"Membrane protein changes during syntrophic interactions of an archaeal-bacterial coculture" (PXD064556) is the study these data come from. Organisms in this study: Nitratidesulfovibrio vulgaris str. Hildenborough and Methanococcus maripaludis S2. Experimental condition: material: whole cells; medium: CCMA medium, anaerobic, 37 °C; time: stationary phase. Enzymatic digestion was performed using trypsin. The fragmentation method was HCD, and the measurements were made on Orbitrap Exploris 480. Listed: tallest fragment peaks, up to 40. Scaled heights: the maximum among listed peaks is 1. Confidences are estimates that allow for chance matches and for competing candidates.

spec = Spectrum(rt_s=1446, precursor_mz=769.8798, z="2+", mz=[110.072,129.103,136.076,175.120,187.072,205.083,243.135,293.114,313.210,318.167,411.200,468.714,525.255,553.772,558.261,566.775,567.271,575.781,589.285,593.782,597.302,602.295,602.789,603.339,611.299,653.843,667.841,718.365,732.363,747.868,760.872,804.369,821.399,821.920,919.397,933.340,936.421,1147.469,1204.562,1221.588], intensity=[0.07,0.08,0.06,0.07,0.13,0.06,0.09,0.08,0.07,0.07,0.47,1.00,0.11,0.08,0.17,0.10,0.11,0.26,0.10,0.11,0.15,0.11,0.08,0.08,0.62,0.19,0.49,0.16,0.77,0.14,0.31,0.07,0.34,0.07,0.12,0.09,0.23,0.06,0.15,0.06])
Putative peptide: RRETYDDLTALEG (near certain, 99%)
Chemical formula: C64H103N19O25; Calculated mass: 1537.7372 Da; Explained intensity: 81%; Protein's organism: Nitratidesulfovibrio vulgaris; Residues the ladder does not order: E3-D6
Fragment annotation: 136.076 [imm(Y)]; 187.072 [y(2)-H2O]; 205.083 [y(2)]; 243.135 [LE internal]; 313.210 [b(2)]; 318.167 [y(3)]; 411.200 [b(6)(2+)]; 468.714 [b(7)(2+)]; 525.255 [b(8)(2+)]; 566.775 [b(9)-H2O(2+)]; 567.271 [b(9)-NH3(2+)]; 575.781 [b(9)(2+)]; 602.295 [b(10)-H2O(2+)]; 602.789 [b(10)-NH3(2+)]; 603.339 [y(6)]; 611.299 [b(10)(2+)]; 667.841 [b(11)(2+)]; 718.365 [y(7)]; 732.363 [b(12)(2+)]; 760.872 [prec-H2O(2+)]; 804.369 [b(6)-NH3]; 821.399 [b(6)]; 919.397 [b(7)-NH3]; 936.421 [b(7)]; 1204.562 [b(10)-NH3]; 1221.588 [b(10)]